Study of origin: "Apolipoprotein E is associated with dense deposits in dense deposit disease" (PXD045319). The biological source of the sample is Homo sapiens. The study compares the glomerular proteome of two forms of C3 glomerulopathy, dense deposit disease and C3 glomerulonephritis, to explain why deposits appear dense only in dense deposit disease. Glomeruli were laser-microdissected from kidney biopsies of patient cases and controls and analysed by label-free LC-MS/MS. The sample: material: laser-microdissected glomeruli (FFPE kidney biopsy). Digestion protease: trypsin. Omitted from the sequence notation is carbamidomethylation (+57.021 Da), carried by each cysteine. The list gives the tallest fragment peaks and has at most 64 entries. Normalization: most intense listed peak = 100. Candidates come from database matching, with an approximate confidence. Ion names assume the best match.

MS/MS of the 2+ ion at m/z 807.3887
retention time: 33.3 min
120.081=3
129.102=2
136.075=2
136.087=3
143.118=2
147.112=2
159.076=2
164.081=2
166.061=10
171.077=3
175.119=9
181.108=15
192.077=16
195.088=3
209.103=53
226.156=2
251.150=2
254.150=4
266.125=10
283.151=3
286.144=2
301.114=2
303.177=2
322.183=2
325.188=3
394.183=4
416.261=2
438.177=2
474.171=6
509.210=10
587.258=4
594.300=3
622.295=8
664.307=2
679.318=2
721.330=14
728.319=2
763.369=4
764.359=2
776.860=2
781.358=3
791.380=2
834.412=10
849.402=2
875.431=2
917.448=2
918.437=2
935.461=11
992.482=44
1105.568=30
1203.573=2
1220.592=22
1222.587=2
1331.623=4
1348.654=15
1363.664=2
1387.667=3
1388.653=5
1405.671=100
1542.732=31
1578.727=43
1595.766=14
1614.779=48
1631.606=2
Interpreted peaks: no assignments
Peptide call: unassigned
Neutral mass: 1612.763 Da